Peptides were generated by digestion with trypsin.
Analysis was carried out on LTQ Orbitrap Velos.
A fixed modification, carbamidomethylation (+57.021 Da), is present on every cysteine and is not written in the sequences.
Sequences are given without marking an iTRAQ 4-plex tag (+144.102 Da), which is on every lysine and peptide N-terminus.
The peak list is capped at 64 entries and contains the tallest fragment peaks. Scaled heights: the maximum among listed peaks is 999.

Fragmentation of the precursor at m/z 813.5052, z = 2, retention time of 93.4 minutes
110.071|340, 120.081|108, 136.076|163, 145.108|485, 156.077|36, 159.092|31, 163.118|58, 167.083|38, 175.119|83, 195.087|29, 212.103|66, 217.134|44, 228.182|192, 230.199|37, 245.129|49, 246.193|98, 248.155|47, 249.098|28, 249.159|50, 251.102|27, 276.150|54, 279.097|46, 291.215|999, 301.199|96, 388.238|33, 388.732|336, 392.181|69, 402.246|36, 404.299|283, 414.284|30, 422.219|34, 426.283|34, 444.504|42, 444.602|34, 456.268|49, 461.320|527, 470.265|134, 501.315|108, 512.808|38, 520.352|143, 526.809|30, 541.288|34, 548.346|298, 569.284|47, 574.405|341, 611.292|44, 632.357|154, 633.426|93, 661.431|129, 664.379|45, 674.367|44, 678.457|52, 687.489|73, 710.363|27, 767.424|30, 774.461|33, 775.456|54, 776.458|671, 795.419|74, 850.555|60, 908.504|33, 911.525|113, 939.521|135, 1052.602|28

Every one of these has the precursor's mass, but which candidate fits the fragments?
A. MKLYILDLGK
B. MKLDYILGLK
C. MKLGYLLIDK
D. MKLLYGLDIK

The peptide is MKLDYILGLK (B). Per candidate, the matched b and y ions number 5 for A, 14 for B, 4 for C and 5 for D.

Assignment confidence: confident, 99%
Ions assigned:
Imm-Y 136.076
intact tag 145.108
a1+ 248.155
int(DY-CO) 251.102
b1+ 276.150
int(DY) 279.097
y1+ 291.215
int(LDY) 392.181
y2+ 404.299
y3+ 461.320
b5++ 470.265
int(KLD) 501.315
a2+ 520.352
b6++ 526.809
b2+ 548.346
y4+ 574.405
b3+ 661.431
int(KLDY) 664.379
y5+ 687.489
b4+ 776.458
y6+ 850.555
a5+ 911.525
b5+ 939.521
b6+ 1052.602